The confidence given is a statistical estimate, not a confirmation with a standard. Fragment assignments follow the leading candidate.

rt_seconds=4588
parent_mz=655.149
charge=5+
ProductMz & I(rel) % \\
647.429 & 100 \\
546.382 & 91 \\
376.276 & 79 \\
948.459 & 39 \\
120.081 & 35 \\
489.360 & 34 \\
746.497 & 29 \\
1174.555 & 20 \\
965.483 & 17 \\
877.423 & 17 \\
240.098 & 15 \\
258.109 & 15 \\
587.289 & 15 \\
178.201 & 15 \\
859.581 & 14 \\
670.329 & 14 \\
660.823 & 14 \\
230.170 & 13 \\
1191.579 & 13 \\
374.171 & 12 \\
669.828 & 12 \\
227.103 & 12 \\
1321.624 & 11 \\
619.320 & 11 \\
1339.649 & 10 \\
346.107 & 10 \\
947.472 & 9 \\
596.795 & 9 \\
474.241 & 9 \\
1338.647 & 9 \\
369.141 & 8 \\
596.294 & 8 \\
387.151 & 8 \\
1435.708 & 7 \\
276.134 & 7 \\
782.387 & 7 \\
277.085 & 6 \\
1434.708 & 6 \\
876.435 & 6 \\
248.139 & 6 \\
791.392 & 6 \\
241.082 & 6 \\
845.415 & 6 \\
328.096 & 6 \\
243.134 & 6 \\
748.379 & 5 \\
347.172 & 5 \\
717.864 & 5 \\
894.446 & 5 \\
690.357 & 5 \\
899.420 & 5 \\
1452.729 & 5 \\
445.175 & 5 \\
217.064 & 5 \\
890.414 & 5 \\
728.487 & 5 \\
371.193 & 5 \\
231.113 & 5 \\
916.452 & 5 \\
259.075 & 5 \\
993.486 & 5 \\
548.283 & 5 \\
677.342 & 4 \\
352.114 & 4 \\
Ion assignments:
- y_1 +K(tmt), 376.276
- y_2 +I, 489.360
- y_3 +G, 546.382
- y_4 +T, 647.429
- y_5 +V, 746.497
- y_6 +L, 859.581
- b_2 +QF, 276.134
- b_3 +A, 347.172
- b_8, 894.446
- b_9 +A, 965.483
- b_11 +PE, 1191.579
- b_11++, 596.294
- b_12 +F, 1338.647
- b_12++, 669.828
- y_5-H2O, 728.487
- b_6-NH3, 677.342
- b_7-NH3, 748.379
- b_8-H2O, 876.435
- b_8-NH3, 877.423
- b_9-H2O, 947.472
- b_9-NH3, 948.459
- b_9-H2O++, 474.241
- b_11-NH3, 1174.555
- b_11-H2O++, 587.289
- b_12-NH3, 1321.624
- b_12-H2O++, 660.823
- b_13-NH3, 1434.708
- b_16-NH3++, 899.420
- a_2, 248.139
- int(PE), 227.103
- int(EQ-H2O), 240.098
- int(IE), 243.134
- int(EQ), 258.109
- int(EM(ox)-H2O), 259.075
- int(EM(ox)), 277.085
- int(EQE-H2O), 369.141
- int(QEI), 371.193
- int(PEF), 374.171
- int(EQE), 387.151
- int(PIHAE), 548.283
- int(PIHAEA), 619.320
- immonium F, 120.081
- whole tag, 230.170
- b_11++ 13C, 596.795
- b_12++ 13C, 670.329
- b_12 13C, 1339.649
- b_13-NH3 13C, 1435.708
First choice: QFAPIHAEAPEFIEM(ox)SVEQEILVTGIK(tmt)
Conf.: 0.90
Mods: oxidation on M15 and a TMT 6/10/11-plex tag on K27; Explained intensity: 88%; Bonds covered: 12 of 26; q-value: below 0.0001; From protein: ATP synthase F(1) complex catalytic subunit beta, mitochondrial (Atp5f1b, P56480); Protein's organism: Mus musculus; Neutral mass: 3270.709 Da

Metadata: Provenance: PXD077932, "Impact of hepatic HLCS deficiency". Biological source: Mus musculus. Protein cleavage by trypsin. How were the spectra acquired? On Orbitrap Fusion Lumos, using HCD.